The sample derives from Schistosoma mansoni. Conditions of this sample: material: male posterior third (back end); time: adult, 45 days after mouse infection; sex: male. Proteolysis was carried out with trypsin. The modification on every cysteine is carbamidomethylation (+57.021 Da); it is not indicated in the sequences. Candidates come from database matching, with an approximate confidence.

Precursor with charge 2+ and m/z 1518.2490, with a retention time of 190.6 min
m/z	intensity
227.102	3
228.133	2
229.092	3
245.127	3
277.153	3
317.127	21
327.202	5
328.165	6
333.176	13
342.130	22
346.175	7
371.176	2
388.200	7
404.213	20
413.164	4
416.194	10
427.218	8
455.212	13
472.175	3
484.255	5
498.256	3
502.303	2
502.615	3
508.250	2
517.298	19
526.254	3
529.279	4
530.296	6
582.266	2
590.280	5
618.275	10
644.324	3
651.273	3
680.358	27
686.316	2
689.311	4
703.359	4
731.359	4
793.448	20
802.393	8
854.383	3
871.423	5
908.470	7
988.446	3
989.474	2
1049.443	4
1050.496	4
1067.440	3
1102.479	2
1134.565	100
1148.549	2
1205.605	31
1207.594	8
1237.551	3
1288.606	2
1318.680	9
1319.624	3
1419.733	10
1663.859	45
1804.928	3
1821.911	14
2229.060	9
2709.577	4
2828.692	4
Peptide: AMNVLNNNETLGTPFTLAPEDIYLAGEK
Posterior probability: 0.99
Not ruled out: nothing close
Calculated monoisotopic mass: 3034.4958 Da
Intensity explained: 79%
Measured neutral mass: 3034.483 Da
Order taken from the database: A1-N3, N6-L11, G12-T13, P14-F15, P19-E20, G26-K28
Assignments:
227.102 → internal PE
228.133 → internal LN
229.092 → internal NN
245.127 → internal PF
277.153 → internal IY
317.127 → b3
327.202 → internal NVL
328.165 → internal TPF-H2O
333.176 → y3
342.130 → internal PED
346.175 → internal TPF
388.200 → a4
404.213 → y4
413.164 → internal APED
416.194 → b4
455.212 → internal PEDI
472.175 → internal NNNE
517.298 → y5
529.279 → b5
530.296 → internal PFTLA
618.275 → internal PEDIY
680.358 → y6
731.359 → internal PEDIYL
793.448 → y7
854.383 → b8-NH3
908.470 → y8
1134.565 → y10
1205.605 → y11
1318.680 → y12
1419.733 → y13
1663.859 → y15
1821.911 → y17